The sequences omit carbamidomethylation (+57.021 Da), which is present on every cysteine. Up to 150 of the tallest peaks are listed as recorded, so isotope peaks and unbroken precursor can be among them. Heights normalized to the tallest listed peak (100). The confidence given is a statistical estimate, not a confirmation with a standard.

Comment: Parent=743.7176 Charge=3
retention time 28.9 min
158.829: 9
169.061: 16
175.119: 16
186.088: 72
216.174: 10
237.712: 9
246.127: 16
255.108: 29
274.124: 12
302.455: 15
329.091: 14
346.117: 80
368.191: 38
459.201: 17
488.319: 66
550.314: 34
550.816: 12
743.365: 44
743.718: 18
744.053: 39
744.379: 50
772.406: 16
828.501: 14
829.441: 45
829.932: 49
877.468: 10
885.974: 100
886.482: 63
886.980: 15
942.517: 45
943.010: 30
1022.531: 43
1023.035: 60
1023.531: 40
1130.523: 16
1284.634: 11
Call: GQCIINSNKDDRPKDLSLR [0.99]
Calculated mass: 2228.1332 Da
Protein's organism: Homo sapiens
Residues the ladder does not order: G1-Q2, S7-D10, D11-D15, L16-L18
Ion assignments:
ion	m/z
y1	175.119
y4	488.319
y9++	550.314
y13++	772.406
y14++	829.441
y15++	885.974
y16++	942.517
y17++	1022.531
b2	186.088
b3	346.117
b4	459.201
b10	1130.523
y15-NH3++	877.468
b2-NH3	169.061
b3-NH3	329.091
precursor+++	743.718
int(CI-CO)	246.127
int(CI)	274.124
y9++ M+1	550.816
precursor+++ M+1	744.053
y15++ M+1	886.482
y15++ M+2	886.980
y16++ M+1	943.010
y17++ M+1	1023.035
y17++ M+2	1023.531

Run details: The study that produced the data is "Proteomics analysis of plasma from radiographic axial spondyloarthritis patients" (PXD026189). The origin of the sample is Homo sapiens. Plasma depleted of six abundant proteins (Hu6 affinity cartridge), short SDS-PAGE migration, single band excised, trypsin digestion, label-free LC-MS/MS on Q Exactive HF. Experimental condition: material: depleted plasma; treatment: adalimumab; clinical group: axial spondyloarthritis, responder. Proteolysis was carried out with trypsin. Data acquired on Q Exactive HF.